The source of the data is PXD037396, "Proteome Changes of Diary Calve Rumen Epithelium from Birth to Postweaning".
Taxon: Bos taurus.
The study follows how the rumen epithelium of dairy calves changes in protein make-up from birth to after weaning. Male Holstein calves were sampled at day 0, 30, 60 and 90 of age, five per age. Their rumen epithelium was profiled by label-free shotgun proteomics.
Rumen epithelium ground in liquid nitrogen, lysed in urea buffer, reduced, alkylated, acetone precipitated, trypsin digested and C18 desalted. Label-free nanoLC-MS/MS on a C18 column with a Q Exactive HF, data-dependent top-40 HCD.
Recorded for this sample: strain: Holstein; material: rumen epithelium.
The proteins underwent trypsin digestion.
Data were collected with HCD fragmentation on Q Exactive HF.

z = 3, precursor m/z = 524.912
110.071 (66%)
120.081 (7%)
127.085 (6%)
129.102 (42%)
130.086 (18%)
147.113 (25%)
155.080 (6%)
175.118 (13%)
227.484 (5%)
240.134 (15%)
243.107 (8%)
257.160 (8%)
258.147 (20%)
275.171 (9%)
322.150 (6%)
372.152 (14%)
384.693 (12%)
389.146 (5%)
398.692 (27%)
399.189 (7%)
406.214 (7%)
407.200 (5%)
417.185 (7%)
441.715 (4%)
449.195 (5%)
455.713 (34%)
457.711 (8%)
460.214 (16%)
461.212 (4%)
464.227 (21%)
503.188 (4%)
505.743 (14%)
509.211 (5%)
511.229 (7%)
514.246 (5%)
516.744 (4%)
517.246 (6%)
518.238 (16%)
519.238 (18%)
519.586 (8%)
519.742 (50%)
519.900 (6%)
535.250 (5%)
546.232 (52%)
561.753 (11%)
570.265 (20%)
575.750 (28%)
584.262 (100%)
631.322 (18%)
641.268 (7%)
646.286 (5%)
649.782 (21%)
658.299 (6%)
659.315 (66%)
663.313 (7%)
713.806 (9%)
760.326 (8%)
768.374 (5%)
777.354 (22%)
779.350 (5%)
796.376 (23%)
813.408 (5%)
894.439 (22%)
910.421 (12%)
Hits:
1. RMEELHNQEMQK (confidence 99%)
Mods: none | Chemical formula: C63H105N21O22S2 | Monoisotopic mass: 1571.7184 Da | Explained intensity: 81% | Cleavages seen: 9 of 11 | Protein match: Splicing factor proline and glutamine rich (SFPQ, E1BQ37) | Protein positions: 569-580 | Taxon: Bos taurus | Precursor neutral mass: 1571.714 Da | Residues the ladder does not order: R1-E3
Interpreted peaks:
m/z 110.071: imm. H
m/z 129.102: y1-H2O+
m/z 130.086: y1-NH3+
m/z 147.113: y1+
m/z 243.107: internal NQ
m/z 257.160: y2-H2O+
m/z 258.147: y2-NH3+
m/z 275.171: y2+
m/z 372.152: internal NQE
m/z 389.146: internal QEM
m/z 398.692: b6++
m/z 406.214: y3+
m/z 417.185: b3+
m/z 449.195: y7-NH3++
m/z 455.713: b7++
m/z 457.711: y7++
m/z 503.188: internal NQEM
m/z 505.743: y8-NH3++
m/z 509.211: internal HNQE
m/z 511.229: b8-NH3++
m/z 514.246: y8++
m/z 517.246: y4-H2O+
m/z 518.238: a4+
m/z 519.238: precursor-NH3+++
m/z 519.742: b8++
m/z 535.250: y4+
m/z 546.232: b4+
m/z 570.265: y9-NH3++
m/z 575.750: b9-NH3++
m/z 584.262: b9++
m/z 631.322: a5+
m/z 641.268: b10-NH3++
m/z 646.286: y5-NH3+
m/z 649.782: b10++
m/z 659.315: b5+
m/z 663.313: y5+
m/z 713.806: b11++
m/z 760.326: y6-NH3+
m/z 777.354: y6+
m/z 779.350: b6-NH3+
m/z 796.376: b6+
m/z 910.421: b7+